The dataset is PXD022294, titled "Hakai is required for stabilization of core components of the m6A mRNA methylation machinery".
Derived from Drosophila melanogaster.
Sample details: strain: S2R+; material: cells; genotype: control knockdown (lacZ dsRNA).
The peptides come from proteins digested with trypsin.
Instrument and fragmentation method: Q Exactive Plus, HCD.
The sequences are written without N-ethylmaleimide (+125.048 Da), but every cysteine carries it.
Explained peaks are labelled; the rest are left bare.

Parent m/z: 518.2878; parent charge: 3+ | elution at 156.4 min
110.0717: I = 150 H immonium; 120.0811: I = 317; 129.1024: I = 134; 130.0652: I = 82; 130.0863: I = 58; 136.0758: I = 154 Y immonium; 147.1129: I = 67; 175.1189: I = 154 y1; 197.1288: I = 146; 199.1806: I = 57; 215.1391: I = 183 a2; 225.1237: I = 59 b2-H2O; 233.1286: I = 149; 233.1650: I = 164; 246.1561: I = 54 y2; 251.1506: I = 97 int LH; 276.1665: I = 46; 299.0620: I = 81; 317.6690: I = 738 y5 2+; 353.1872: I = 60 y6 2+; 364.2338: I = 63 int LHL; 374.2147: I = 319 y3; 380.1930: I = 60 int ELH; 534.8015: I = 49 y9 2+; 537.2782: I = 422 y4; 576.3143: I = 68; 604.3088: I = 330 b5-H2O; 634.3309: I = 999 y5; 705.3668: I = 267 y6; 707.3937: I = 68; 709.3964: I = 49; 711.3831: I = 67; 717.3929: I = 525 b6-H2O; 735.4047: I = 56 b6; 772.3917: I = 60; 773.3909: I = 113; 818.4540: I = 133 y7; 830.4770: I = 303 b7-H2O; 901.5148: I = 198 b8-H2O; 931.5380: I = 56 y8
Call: ELELHLLAPYQAR
Confidence in the match: 99%
Next best: n/a
Elemental formula: C71H113N19O20; Calculated monoisotopic mass: 1551.8409 Da; Explained intensity: 76%; Cleavages seen: 9 of 12; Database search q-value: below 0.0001; Species: Drosophila melanogaster; Precursor neutral mass: 1551.842 Da; Residues whose order the peaks leave open: E1-L4